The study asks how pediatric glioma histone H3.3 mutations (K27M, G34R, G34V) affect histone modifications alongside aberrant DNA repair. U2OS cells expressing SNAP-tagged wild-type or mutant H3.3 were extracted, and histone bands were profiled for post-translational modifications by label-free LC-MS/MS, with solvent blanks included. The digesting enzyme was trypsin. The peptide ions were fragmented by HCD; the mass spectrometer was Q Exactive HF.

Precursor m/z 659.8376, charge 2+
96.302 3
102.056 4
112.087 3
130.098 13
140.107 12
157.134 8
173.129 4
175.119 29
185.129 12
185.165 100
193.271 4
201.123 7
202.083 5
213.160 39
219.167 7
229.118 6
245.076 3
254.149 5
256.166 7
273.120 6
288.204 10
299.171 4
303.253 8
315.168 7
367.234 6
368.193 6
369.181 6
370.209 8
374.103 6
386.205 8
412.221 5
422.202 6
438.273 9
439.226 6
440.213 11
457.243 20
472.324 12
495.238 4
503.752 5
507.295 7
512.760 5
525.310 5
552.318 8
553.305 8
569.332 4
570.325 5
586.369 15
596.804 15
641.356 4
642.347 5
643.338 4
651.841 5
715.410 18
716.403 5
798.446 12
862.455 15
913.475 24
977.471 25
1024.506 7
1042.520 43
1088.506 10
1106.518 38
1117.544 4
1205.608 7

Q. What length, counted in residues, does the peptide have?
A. It contains 10 residues.

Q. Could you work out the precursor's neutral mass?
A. 1317.661 Da, from (m/z − 1.00728) × 2.

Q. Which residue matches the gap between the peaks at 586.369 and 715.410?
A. Difference 129.041, in line with glutamate (E) (residue mass 129.043).

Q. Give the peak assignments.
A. 175.119 (y(1)+ +R) | 288.204 (y(2)+ +I) | 472.324 (y(3)+ +K[Propionyl]) | 586.369 (y(4)+ +N) | 715.410 (y(5)+ +E) | 862.455 (y(6)+ +M[Oxidation]) | 977.471 (y(7)+ +D) | 1106.518 (y(8)+ +E) | 213.160 (b(2)+ +LV) | 798.446 (y(6)-CH4SO+) | 913.475 (y(7)-CH4SO+) | 1042.520 (y(8)-CH4SO+) | 1088.506 (y(8)-H2O+) | 185.165 (a(2)+) | 201.123 (int. VE-CO) | 229.118 (int. VE) | 245.076 (int. ED) | 299.171 (int. NK[Propionyl]) | 102.056 (immonium E) | 112.087 (immonium R-NH3)

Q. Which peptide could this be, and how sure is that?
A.
1) LVEDM[Oxidation]ENK[Propionyl]IR, 90%

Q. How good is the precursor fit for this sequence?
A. The calculated m/z equals 659.8372; accordingly, the error equals +0.6 ppm.

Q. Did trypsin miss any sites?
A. Missed cleavages: none.